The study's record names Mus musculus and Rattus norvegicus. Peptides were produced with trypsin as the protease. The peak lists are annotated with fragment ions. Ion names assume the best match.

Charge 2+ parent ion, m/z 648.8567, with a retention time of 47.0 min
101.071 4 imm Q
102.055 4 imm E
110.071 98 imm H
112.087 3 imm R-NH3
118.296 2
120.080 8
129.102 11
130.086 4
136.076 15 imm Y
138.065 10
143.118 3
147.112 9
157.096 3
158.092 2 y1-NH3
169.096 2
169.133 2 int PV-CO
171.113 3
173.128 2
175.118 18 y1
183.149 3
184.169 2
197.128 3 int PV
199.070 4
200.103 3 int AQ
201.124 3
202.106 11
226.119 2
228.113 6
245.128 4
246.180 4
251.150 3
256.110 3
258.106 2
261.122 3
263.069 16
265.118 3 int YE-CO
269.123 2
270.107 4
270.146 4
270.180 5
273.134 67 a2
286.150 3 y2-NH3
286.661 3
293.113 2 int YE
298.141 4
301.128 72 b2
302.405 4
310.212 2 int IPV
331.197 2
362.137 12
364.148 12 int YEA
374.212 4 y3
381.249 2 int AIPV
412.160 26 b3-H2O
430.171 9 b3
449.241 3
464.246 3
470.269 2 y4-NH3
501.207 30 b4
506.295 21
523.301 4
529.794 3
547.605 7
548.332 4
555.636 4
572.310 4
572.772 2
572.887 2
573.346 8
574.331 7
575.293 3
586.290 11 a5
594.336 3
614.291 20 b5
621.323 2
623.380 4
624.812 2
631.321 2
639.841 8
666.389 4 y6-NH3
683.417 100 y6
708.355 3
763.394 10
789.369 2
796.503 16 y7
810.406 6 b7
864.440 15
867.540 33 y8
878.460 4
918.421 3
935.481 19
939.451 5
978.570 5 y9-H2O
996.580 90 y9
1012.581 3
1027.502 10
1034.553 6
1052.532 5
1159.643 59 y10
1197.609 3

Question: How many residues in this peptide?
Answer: It has 11 residues.

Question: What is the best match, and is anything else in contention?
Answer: HYEAIPVLAQR
Estimated probability: 99%
Also possible: none

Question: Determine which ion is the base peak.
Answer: The peak at m/z 683.417 is y6: the last 6 residues (PVLAQR), charge 1+.

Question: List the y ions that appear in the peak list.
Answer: y1, y3, y6, y7, y8, y9 and y10.

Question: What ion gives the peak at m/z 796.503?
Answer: m/z 796.503 = y7; the last 7 residues (IPVLAQR), charge 1+.